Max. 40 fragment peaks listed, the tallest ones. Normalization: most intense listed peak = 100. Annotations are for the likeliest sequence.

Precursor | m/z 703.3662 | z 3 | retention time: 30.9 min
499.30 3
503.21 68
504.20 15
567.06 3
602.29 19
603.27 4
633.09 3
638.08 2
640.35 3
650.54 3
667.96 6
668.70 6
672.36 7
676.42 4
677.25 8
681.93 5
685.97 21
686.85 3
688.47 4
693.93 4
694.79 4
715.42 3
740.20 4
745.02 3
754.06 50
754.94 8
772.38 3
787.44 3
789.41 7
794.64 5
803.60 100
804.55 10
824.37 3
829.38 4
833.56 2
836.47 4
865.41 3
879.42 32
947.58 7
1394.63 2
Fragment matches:
ion	m/z
y4	503.21
y5 +V	602.29
y6 +L	715.42
y7 +G	772.38
y8 +G	829.38
b5	499.30
b8 +PDL	824.37
b13(2+)	640.35
b16(2+) +GGL	754.06
b17(2+) +V	803.60
b15-H2O(2+)	688.47
b16-H2O(2+)	745.02
y4+i	504.20
y5+i	603.27
Putative IDs:
1) LIGTNPDLTGPAEGGLVPAC(+57.02)R, 90%
Elemental formula: C90H150N26O30S | Calculated mass: 2107.0732 Da | Error: +1.7 ppm | Matched intensity: 63% | Cleavages seen: 7 of 20 | Measured neutral mass: 2107.077 Da | Stretches of unproven order: L1-N5, P6-L8, T9-E13, P18-R21

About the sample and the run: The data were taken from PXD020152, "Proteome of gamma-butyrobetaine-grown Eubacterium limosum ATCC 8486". Origin (species): Eubacterium limosum. Sample details: strain: ATCC 8486; genome: CP019962.1; material: cells; treatment: gamma-butyrobetaine as growth substrate; dose: 50 mM; medium: defined anaerobic low salt medium. The peptides result from digestion with trypsin. Which instrument? Orbitrap Fusion. Low-resolution MS/MS; allow 0.5 m/z on fragment masses.